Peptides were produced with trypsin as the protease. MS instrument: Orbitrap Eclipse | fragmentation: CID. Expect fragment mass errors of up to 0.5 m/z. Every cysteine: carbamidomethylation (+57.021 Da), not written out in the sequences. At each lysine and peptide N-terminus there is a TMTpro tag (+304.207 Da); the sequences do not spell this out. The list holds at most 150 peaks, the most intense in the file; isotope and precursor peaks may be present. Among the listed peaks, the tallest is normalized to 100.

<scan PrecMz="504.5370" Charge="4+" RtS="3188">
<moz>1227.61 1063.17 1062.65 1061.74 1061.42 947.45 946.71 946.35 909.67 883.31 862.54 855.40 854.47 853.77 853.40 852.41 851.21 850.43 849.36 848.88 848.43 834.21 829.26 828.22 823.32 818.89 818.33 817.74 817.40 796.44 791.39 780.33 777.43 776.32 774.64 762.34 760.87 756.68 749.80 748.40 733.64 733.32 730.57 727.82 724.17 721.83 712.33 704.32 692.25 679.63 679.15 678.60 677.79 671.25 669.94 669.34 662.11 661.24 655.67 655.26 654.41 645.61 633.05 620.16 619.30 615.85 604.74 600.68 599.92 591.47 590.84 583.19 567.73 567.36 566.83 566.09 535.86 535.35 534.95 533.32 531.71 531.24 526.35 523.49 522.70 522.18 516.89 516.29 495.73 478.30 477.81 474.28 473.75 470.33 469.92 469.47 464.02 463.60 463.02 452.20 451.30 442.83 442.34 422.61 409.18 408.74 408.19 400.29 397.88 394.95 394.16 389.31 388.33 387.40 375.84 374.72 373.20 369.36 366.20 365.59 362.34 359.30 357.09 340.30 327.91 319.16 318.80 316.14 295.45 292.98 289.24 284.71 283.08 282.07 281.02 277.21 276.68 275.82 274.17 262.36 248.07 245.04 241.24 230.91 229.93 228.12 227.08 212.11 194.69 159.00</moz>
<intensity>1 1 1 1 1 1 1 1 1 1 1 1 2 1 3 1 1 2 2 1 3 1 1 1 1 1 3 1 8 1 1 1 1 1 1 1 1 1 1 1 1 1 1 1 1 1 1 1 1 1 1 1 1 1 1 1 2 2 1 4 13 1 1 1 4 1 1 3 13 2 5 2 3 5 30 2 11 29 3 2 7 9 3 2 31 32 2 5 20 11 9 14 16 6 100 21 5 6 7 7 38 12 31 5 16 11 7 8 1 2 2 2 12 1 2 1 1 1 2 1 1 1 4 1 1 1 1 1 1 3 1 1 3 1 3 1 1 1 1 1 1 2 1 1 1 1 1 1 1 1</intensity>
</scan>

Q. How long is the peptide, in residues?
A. A total of 9 residues.

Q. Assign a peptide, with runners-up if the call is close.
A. GEYYEDAKK
Estimated probability: 99%
Lower-ranked matches: n/a

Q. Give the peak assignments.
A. y1 at 451.30; b6-H2O^2+ at 522.18; y2^2+ at 442.34; b7^2+ at 566.83; y4^2+ at 535.35; b5^2+ at 473.75; b4^2+ at 409.18; y5^2+ at 599.92; b3 at 654.41; y3^2+ at 478.30; b6^2+ at 531.24; b4-H2O^2+ or y5^3+ at 400.29; b4 at 817.40; y1 isotope at 452.20; y5-H2O^2+ at 590.84; b3 isotope at 655.26; y4-H2O^2+ at 526.35

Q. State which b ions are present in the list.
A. b3, b4, b5, b6 and b7.

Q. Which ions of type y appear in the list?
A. y1, y2, y3, y4 and y5.